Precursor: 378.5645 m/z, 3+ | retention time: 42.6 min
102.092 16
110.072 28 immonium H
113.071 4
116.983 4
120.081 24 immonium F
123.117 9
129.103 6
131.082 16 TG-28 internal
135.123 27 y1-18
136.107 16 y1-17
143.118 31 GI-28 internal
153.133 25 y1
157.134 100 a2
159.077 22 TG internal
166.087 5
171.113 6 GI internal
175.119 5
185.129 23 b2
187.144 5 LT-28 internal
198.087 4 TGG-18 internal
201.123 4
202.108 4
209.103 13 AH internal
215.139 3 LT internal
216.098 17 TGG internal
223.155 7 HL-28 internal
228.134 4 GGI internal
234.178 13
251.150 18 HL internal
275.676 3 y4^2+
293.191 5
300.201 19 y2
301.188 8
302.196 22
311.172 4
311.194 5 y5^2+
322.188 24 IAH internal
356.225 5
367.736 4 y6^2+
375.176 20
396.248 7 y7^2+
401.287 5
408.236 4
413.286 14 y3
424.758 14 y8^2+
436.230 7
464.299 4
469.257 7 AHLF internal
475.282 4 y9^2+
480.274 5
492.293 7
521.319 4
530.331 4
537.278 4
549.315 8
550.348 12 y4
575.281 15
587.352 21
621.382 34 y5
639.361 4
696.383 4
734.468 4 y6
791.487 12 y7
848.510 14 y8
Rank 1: ALTGGIAHLFK(+6) [0.99]
Modified residues: a heavy SILAC label on K11 | Elemental formula: C47[13C]6H86N14O13 | Error: +1.5 ppm | Intensity explained: 71% | Protein match: Dihydrolipoyl dehydrogenase, mitochondrial (Dld, O08749) | Protein positions: 133-143 | Precursor neutral mass: 1132.672 Da | Order taken from the database: A1-L2

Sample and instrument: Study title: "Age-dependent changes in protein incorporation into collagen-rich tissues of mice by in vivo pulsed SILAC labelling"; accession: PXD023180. Source organism: Mus musculus. Bone/cartilage: DTT/IAA, 4 M GuHCl, trypsin; plasma and cryomilled skin: urea/SDS extraction, methanol/chloroform precipitation, trypsin; C18 SPE. Nano-LC (50 cm EASY-Spray, 60 min gradient) on Orbitrap Fusion Lumos or Q Exactive HF. The digesting enzyme was trypsin. These are HCD spectra.